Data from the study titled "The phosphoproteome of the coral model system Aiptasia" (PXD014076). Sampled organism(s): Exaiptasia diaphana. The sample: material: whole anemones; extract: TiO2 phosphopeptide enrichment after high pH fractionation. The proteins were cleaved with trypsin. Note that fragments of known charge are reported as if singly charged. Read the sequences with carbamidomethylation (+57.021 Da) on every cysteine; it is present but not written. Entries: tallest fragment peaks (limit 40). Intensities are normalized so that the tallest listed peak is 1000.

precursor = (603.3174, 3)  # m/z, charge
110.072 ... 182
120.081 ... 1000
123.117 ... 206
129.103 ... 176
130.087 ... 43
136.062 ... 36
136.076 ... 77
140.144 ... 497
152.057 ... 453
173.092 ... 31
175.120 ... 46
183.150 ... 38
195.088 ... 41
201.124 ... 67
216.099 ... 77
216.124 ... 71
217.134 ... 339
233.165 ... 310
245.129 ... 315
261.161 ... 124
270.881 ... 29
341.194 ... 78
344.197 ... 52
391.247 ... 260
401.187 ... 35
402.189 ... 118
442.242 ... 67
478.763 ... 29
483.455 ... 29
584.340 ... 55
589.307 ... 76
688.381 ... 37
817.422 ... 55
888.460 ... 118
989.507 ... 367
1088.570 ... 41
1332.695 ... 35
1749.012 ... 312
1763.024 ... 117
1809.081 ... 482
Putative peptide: FLSQPFVTAEVFTGHK [99%]
Formula: C86H126N20O23; Monoisotopic mass: 1806.9305 Da; Precursor error: -0.1 ppm; Bond coverage: 10 of 15; Source protein: ATP synthase subunit beta (A0A913WY50); Protein positions: 475-490; Protein's organism: Exaiptasia diaphana
Matched peaks: 110.072 imm H, 120.081 imm F, 129.103 y1-H2O, 130.087 y1-NH3, 233.165 a2, 261.161 b2, 341.194 y3, 344.197 internal-PFV, 442.242 y4, 589.307 y5, 688.381 y6, 817.422 y7, 888.460 y8, 989.507 y9, 1088.570 y10, 1332.695 y12